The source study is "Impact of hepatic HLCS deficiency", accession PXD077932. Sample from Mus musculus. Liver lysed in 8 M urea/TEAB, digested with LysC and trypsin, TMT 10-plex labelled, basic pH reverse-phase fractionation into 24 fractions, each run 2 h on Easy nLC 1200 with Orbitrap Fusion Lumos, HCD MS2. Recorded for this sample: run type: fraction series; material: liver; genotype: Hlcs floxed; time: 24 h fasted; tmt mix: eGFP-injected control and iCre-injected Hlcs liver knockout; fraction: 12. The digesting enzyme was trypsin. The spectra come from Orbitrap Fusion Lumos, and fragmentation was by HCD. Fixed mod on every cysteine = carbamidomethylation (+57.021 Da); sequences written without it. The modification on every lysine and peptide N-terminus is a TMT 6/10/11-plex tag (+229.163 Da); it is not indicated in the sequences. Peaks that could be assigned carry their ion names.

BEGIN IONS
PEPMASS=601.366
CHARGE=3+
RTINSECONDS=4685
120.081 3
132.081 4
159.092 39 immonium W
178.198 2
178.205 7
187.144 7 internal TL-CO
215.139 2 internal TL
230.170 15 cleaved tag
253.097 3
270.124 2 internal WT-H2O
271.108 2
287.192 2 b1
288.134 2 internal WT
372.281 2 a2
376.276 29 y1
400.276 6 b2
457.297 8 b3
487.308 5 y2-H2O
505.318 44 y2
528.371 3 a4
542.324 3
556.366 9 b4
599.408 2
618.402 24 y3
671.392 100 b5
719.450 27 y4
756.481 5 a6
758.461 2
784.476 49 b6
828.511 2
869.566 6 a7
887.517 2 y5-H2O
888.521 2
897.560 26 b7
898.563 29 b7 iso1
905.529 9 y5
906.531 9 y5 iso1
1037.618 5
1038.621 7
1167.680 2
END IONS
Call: GLGVDLLWTLEK (0.99)
Chemical formula: C79[13C]8H142N16[15N]2O22
Backbone bonds with an ion: 11 of 11
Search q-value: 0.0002
Stretches of unproven order: none